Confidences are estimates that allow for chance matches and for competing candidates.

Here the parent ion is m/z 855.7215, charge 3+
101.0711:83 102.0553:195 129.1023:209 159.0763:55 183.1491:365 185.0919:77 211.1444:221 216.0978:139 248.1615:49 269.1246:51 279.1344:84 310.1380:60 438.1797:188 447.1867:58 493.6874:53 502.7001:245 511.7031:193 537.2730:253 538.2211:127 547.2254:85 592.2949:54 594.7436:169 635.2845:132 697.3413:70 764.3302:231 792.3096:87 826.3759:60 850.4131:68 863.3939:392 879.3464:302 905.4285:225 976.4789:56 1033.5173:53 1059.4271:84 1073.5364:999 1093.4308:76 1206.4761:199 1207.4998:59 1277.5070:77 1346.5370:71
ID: (ac)-AAPEEHDSPTEASQPIVEEEETK
Chance of being right: 0.99
Not ruled out: none in contention
Formula: C107H165N27O46
Precursor error: +1.0 ppm
Intensity explained: 73%
From protein: Probable ATP-dependent RNA helicase DDX47 (DDX47, Q9H0S4)
Neutral mass: 2564.143 Da
Residues the ladder does not order: A1-A2, P3-D7, P9-E11, S13-Q14, T22-K23
Fragment matches:
ion	m/z
imm. Q	101.07
imm. E	102.06
y1-H2O	129.10
internal AS	159.08
internal PI-CO	183.15
b2	185.09
internal PI	211.14
internal SQ	216.10
y2	248.16
y9++	537.27
y10-H2O++	592.29
b11-H2O++	594.74
y5	635.28
internal PIVEEE	697.34
y6	764.33
b7	792.31
y7	863.39
b8	879.35
y8	976.48
b10-H2O	1059.43
y9	1073.54
b11	1206.48
b12	1277.51
b13-H2O	1346.54

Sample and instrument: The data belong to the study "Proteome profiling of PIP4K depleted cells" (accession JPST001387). The sample analysed here came from Homo sapiens. Sample details: strain: U2OS; material: cells. Digestion was done with trypsin. Instrument = Q Exactive.